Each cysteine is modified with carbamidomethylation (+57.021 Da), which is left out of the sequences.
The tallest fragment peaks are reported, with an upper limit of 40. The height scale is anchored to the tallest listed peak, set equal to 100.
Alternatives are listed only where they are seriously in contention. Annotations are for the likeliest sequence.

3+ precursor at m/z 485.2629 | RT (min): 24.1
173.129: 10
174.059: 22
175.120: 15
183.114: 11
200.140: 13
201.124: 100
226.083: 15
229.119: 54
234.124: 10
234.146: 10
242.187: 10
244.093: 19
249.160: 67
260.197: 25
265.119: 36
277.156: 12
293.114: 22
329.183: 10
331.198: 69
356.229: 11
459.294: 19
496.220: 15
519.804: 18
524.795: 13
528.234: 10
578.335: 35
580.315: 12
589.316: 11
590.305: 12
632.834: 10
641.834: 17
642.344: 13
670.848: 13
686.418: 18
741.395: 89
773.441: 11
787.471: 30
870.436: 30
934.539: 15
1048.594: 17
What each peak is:
234.15,y2+
331.20,y3+
459.29,y4+
686.42,y6+
787.47,y7+
934.54,y8+
524.80,y9++
589.32,y10++
670.85,y11++
277.16,b2+
580.32,y10-H2O++
249.16,a2+
329.18,int TNL
356.23,int NLK
What it could be:
1. IYENFTNLKPSK: 99%
Formula: C67H104N16O20
Calculated mass: 1452.7613 Da
Precursor mass error: +3.8 ppm
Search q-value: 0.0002
Precursor neutral mass: 1452.767 Da
Order taken from the database: N7-L8, S11-K12

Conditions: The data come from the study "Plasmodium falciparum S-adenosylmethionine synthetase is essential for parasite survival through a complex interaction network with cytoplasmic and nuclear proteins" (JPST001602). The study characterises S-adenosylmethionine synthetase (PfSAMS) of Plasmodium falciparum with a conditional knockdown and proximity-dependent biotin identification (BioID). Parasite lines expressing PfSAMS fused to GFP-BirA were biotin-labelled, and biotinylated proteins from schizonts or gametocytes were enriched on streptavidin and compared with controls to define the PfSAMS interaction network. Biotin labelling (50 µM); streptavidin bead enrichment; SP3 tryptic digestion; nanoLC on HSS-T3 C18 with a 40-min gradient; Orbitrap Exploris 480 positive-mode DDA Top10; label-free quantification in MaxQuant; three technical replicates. Sample conditions: organism: Plasmodium falciparum; strain: NF54; extract: streptavidin pull-down of biotinylated proteins; method: nanoLC-MS/MS Orbitrap Exploris 480 DDA positive mode. Digested with trypsin. Tandem mass spectra were obtained by HCD.